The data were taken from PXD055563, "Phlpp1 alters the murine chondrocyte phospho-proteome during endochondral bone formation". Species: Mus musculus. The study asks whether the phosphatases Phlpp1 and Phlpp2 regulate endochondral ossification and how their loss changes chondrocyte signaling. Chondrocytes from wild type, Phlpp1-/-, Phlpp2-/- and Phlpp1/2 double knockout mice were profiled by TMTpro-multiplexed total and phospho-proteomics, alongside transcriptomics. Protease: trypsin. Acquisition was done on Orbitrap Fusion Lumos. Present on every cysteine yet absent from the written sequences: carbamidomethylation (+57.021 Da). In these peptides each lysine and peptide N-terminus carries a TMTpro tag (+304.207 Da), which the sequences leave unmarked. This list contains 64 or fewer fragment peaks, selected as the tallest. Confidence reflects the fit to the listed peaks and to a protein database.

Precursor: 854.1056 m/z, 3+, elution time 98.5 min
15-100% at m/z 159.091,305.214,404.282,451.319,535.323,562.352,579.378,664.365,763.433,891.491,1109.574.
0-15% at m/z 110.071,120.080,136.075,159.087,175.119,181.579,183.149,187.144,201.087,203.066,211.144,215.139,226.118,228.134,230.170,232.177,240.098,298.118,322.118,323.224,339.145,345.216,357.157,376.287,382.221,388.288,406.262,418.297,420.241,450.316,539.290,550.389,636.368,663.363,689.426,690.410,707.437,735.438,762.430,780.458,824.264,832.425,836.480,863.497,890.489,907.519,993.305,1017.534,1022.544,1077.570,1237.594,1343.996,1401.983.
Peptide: VMEVQWCTISDAEQQK
How sure: confident, 99%
Modified residues: only the fixed ones
Chemical formula: C98[13C]14H180N24[15N]4O35S2
Calculated monoisotopic mass: 2559.2958 Da
Error: -0.3 ppm
Matched intensity: 73%
Protein match: Melanotransferrin (Meltf, Q9R0R1)
Position in protein: 20-35
Species: Mus musculus
Neutral mass: 2559.295 Da
Cleavage: one end was not made by the enzyme
Residues the ladder does not order: T8-I9
Identified fragments: 159.09: imm W, 187.14: int TI-CO, 201.09: int AE, 203.07: int SD, 215.14: int TI, 228.13: int VQ, 305.21: intact tag, 376.29: a_1, 404.28: b_1, 451.32: y_1, 535.32: b_2, 562.35: y_2-NH3, 579.38: y_2, 636.37: a_3, 664.37: b_3, 689.43: y_3-H2O, 690.41: y_3-NH3, 707.44: y_3, 735.44: a_4, 763.43: b_4, 836.48: y_4, 863.50: a_5, 890.49: y_5-NH3, 891.49: b_5, 907.52: y_5, 1022.54: y_6, 1077.57: b_6, 1109.57: y_7, 1237.59: b_7